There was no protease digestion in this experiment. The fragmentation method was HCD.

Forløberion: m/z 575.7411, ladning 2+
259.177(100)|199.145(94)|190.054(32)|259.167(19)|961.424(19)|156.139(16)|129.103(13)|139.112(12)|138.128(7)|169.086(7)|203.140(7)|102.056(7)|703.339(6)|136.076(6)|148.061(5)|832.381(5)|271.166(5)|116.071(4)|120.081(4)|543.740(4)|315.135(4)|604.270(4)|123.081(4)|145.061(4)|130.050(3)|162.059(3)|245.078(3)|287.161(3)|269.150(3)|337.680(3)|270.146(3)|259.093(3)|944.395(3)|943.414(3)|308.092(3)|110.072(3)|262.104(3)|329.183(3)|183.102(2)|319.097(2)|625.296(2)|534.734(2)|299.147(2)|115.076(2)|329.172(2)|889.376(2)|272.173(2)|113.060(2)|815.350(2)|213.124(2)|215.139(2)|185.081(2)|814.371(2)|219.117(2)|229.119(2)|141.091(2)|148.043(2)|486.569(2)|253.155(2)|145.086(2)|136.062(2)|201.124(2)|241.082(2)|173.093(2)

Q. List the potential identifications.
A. [Acetyl]-M[Oxidation]EEVRGENE (confident)

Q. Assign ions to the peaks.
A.
ion	m/z
b1	190.054
y8	961.424
imm. E	102.056
y6	703.339
y1	148.061
y7	832.381
precursor-CH4SO(2+)	543.740
y5	604.270
y1-H2O	130.050
a1	162.059
y2-NH3	245.078
y8-NH3	944.395
y8-H2O	943.414
y2	262.104
b2	319.097
b7	889.376
y7-NH3	815.350
y7-H2O	814.371

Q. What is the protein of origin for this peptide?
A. Transcription elongation factor A protein-like 3 (Tceal3, Q8R0A5), residues 1 to 9; number of other genes with the same peptide: 1.